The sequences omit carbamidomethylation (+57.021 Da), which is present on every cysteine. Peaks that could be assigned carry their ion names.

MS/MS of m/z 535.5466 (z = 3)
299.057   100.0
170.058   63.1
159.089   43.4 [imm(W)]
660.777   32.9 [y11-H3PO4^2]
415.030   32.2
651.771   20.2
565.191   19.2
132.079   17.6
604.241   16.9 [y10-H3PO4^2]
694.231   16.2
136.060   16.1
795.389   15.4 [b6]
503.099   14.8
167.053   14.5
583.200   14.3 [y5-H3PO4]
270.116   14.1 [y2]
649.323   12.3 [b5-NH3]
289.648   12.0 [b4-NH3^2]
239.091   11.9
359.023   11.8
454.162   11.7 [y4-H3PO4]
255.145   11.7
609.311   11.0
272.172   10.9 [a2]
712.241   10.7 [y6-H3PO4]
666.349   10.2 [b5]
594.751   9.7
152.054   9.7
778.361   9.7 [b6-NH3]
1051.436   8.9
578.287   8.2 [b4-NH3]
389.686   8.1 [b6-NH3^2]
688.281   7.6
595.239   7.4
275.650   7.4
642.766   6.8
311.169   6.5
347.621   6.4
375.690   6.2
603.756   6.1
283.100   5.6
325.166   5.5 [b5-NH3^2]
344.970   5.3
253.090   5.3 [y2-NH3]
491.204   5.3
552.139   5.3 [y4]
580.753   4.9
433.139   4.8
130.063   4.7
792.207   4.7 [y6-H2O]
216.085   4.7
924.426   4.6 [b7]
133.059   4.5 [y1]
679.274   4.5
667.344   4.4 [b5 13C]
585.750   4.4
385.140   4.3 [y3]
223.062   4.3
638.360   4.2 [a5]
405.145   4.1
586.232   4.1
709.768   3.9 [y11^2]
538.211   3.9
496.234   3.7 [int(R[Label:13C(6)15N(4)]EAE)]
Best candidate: WLR[Label:13C(6)15N(4)]EAEEES[Phospho]DHN, 0.99
Mass error: +0.0 ppm
From protein: Eukaryotic translation initiation factor 4 gamma 1 (EIF4G1, Q04637)
Residues: 1588-1599
Observed mass: 1603.618 Da
Order not fixed by the main ion series: L2-A5

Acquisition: The sample analysed here came from Homo sapiens. Measured on Orbitrap Fusion.